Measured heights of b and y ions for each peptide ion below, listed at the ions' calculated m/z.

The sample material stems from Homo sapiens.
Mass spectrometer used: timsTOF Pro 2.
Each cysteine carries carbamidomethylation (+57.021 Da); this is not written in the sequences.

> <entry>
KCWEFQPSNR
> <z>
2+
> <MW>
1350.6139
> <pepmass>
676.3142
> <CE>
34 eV
289.13 [888] b2
473.25 [999] y4
601.31 [824] y5
604.25 [317] b4
748.37 [222] y6
877.42 [856] y7
879.38 [983] b6
1063.47 [174] b8
1063.50 [602] y8
1223.53 [159] y9
//

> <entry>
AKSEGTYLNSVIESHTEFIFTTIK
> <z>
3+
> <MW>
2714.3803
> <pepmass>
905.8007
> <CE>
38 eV
260.20 [559] y2
287.17 [595] b3
416.21 [999] b4
526.26 [523] b10 2+
574.28 [749] b6
662.35 [523] y11 2+
726.87 [321] y12 2+
783.41 [511] y13 2+
808.90 [369] b15 2+
850.43 [119] b8
964.47 [119] b9
990.03 [131] y17 2+
998.56 [452] y8
1051.51 [856] b10
1099.60 [404] y9
1150.57 [333] b11
1150.59 [975] y20 2+
1258.63 [321] y22 2+
1565.82 [476] y13
//

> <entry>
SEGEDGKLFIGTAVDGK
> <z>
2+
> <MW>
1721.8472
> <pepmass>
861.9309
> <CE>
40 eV
217.08 [373] b2
274.10 [111] b3
319.16 [888] y3
418.23 [313] y4
489.27 [555] y5
518.17 [242] b5
575.19 [111] b6
590.31 [252] y6
647.34 [999] y7
703.29 [121] b7
760.42 [353] y8
816.37 [121] b8
907.49 [222] y9
963.44 [504] b9
1020.57 [383] y10
1076.53 [596] b10
1133.55 [101] b11
1148.67 [101] y11
1205.69 [616] y12
1234.59 [757] b12
1305.63 [111] b13
1320.72 [101] y13
1404.70 [111] b14
1449.76 [272] y14
1519.73 [242] b15
//

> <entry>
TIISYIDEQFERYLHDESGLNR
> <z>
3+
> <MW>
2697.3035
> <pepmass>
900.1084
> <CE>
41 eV
328.22 [562] b3
415.26 [242] b4
459.27 [427] y4
546.30 [485] y5
602.29 [437] y10 2+
1142.54 [999] y18 2+
1149.04 [659] b19 2+
1205.58 [107] b20 2+
1242.59 [553] y20 2+
1635.79 [611] y13
//

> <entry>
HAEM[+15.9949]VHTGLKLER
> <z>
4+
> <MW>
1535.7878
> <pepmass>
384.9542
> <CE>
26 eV
304.16 [587] y2
338.15 [137] b3
361.16 [887] b6 2+
411.68 [699] b7 2+
417.25 [912] y3
485.18 [999] b4
545.34 [137] y4
658.42 [562] y5
715.45 [312] y6
721.31 [887] b6
816.49 [125] y7
//

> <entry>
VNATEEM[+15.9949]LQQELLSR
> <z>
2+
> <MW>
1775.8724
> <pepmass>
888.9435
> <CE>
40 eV
262.15 [280] y2
375.24 [980] y3
386.20 [299] b4
488.32 [794] y4
617.36 [308] y5
644.29 [999] b6
745.42 [336] y6
873.48 [224] y7
986.56 [280] y8
1133.60 [215] y9
1262.64 [971] y10
1391.68 [93] y11
//

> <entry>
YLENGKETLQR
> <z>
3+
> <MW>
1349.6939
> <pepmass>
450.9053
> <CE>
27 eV
277.15 [215] b2
303.18 [958] y2
416.24 [297] y7 2+
416.26 [429] y3
473.26 [429] y8 2+
517.31 [999] y4
537.78 [182] y9 2+
594.32 [198] y10 2+
646.35 [958] y5
774.45 [198] y6
831.47 [380] y7
945.51 [603] y8
1074.55 [438] y9
//